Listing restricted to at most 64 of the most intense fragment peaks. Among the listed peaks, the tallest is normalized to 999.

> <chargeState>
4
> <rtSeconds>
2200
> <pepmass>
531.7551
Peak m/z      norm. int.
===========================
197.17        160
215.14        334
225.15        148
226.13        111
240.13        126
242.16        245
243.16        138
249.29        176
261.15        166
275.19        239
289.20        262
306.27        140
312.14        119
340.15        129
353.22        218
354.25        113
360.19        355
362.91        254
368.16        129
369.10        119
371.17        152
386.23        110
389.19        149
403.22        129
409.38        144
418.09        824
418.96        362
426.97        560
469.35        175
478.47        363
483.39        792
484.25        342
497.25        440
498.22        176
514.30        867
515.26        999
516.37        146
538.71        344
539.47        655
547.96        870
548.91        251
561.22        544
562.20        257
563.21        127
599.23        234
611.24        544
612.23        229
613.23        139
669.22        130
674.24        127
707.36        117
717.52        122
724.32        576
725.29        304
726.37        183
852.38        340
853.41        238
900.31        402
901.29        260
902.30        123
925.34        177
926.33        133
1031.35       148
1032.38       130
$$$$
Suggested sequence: KMEGDLNE(-h2o)MEIQLNHANR (confidence 70%); alternatively KMEGDLNEME(-h2o)IQLNHANR (confidence 15%)
Localization is not certain.
Identified fragments, assuming the first: b2-H2O (242.16), y4++ (249.29), y2 (289.20), y5++ (306.27), y3 (360.19), y6++ (362.91), b3-H2O (371.17), b3 (389.19), y8++ (483.39), y4 (497.25), y4 isotope (498.22), y9++ (547.96), b5 (561.22), b5 isotope (562.20), y5 (611.24), y5 isotope (612.23), b6 (674.24), y6-NH3 (707.36), y6 (724.32), y6 isotope (725.29), y7 (852.38), y7 isotope (853.41)

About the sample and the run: The analysed material came from Homo sapiens. Recorded for this sample: material: skeletal muscle biopsy; clinical group: healthy (no neuromuscular disorder); extract: whole tissue protein lysate, tryptic digest. The protein sample was treated with trypsin for digestion. Mass spectrometer: Orbitrap Fusion Lumos. Fragmentation method: HCD. Fragment tolerance: 0.5 m/z.